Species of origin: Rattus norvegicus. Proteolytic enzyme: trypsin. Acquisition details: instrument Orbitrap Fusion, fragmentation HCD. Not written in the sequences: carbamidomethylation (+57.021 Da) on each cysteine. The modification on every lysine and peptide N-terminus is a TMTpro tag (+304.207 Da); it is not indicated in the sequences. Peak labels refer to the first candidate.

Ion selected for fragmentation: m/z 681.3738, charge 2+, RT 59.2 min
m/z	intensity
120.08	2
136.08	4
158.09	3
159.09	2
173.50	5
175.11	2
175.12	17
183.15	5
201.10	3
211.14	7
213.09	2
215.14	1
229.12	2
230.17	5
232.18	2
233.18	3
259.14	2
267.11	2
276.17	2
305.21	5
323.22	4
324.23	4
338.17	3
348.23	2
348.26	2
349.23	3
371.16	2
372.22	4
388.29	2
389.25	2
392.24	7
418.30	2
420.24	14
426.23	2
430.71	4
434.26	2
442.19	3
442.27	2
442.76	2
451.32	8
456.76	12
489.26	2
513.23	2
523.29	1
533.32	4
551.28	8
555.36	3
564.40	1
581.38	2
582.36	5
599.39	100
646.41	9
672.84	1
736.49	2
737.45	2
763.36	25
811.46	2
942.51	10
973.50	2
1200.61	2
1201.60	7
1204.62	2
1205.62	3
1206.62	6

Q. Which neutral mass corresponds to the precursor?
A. The m/z less the proton mass (1.00728), all multiplied by 2, is 1360.733 Da.

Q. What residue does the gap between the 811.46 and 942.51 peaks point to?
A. Difference 131.05, in line with methionine (M) (residue mass 131.04).

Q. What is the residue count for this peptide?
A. It has 9 residues.

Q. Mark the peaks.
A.
- y(1)-NH3, 158.09
- y(1), 175.12
- int PL-CO, 183.15
- int PL, 211.14
- int PD, 213.09
- int LT, 215.14
- y(2)-NH3, 259.14
- y(2), 276.17
- cleaved tag, 305.21
- int PLL, 324.23
- y(3)-NH3, 372.22
- y(3), 389.25
- b(1), 420.24
- a(2), 523.29
- b(2), 551.28
- y(5)-H2O, 581.38
- y(5)-NH3, 582.36
- y(5), 599.39
- b(4), 763.36
- y(7), 811.46
- y(8), 942.51
- b(6), 973.50

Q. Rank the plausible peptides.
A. DMPDPLLTR
Chance of being right: 99%

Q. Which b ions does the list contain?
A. b1, b2, b4 and b6.

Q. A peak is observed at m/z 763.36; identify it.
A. What appears at m/z 763.36 is b(4), namely the first 4 residues (DMPD), charge 1+.